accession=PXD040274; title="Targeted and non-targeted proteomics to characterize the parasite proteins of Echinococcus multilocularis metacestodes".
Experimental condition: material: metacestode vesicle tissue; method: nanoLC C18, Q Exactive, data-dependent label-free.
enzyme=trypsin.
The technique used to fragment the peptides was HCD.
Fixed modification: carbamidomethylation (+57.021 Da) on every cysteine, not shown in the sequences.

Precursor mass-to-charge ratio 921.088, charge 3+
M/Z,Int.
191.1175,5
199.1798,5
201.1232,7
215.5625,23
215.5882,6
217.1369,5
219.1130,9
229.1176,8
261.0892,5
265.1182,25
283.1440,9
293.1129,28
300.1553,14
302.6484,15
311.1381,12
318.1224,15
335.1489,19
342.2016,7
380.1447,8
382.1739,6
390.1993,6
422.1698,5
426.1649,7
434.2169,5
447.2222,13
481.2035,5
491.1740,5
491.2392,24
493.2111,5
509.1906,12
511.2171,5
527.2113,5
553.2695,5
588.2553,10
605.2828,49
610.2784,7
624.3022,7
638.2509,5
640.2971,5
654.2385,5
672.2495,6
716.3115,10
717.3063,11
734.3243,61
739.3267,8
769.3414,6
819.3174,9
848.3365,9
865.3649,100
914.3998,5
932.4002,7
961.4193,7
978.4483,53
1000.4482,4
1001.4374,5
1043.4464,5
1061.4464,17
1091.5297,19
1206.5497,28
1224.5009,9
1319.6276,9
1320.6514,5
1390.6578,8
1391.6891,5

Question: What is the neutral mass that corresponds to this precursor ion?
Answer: 2760.242 Da, calculated as (m/z − 1.00728) × 3.

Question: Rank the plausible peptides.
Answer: YETDYFIEYFALDLLMENGVCR (firm)

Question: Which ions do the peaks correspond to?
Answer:
m/z 191.1175: internal FA-CO
m/z 201.1232: internal LD-CO
m/z 219.1130: internal FA
m/z 229.1176: internal LD
m/z 261.0892: internal ME
m/z 265.1182: a2
m/z 283.1440: internal YF-CO
m/z 293.1129: b2
m/z 300.1553: internal ALD
m/z 311.1381: internal YF
m/z 318.1224: y2-NH3
m/z 335.1489: y2
m/z 342.2016: internal LDL
m/z 380.1447: internal TDY
m/z 382.1739: internal YFA
m/z 390.1993: internal FIE
m/z 426.1649: internal DYF
m/z 434.2169: y3
m/z 447.2222: internal FALD
m/z 491.1740: b4-H2O
m/z 491.2392: y4
m/z 509.1906: b4
m/z 511.2171: internal EYFA
m/z 527.2113: internal TDYF
m/z 588.2553: y5-NH3
m/z 605.2828: y5
m/z 654.2385: b5-H2O
m/z 672.2495: b5
m/z 716.3115: y6-H2O
m/z 734.3243: y6
m/z 819.3174: b6
m/z 848.3365: y7-NH3
m/z 865.3649: y7
m/z 914.3998: b7-H2O
m/z 932.4002: b7
m/z 961.4193: y8-NH3
m/z 978.4483: y8
m/z 1061.4464: b8
m/z 1091.5297: y9
m/z 1206.5497: y10
m/z 1224.5009: b9